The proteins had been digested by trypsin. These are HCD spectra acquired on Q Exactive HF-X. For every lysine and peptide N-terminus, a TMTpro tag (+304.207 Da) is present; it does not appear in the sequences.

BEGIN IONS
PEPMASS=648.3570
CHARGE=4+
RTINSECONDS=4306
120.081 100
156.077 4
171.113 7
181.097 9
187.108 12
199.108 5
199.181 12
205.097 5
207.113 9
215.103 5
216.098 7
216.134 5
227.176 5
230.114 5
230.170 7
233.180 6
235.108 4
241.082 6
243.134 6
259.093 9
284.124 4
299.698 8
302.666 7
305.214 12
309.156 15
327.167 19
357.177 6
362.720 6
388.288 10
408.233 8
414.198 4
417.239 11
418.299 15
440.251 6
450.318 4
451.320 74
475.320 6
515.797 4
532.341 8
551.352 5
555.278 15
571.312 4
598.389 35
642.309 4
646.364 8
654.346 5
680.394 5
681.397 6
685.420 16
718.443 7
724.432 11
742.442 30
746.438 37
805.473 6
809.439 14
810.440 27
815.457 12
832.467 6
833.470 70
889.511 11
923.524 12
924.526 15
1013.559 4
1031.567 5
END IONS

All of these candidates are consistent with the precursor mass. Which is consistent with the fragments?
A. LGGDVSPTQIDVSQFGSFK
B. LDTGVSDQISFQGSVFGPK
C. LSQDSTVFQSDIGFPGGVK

A, i.e. LGGDVSPTQIDVSQFGSFK. Matched b and y ions: 12 for A, 2 for B and 2 for C.

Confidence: almost certain, 99%
Fragment matches: y1 = 451.320, y2 = 598.389, y2²⁺ = 299.698, y3 = 685.420, y4 = 742.442, y5 = 889.511, b1 = 418.299, b2 = 475.320, b3 = 532.341, b5 = 746.438, b6 = 833.470, b8 = 1031.567, y4-H2O = 724.432, y4-H2O²⁺ = 362.720, b6-H2O = 815.457, b8-H2O = 1013.559, a5 = 718.443, a6 = 805.473, PT-CO internal = 171.113, PT-H2O internal = 181.097, VS internal = 187.108, PT internal = 199.108, FG internal = 205.097, SF-CO internal = 207.113, DV internal = 215.103, SQ internal = 216.098, TQ internal = 230.114, SF internal = 235.108, PTQ-H2O internal = 309.156, PTQ internal = 327.167, QID internal = 357.177, SPTQ internal = 414.198, PTQI internal = 440.251, PTQID internal = 555.278, PTQIDV internal = 654.346, imm F = 120.081, tag ion = 305.214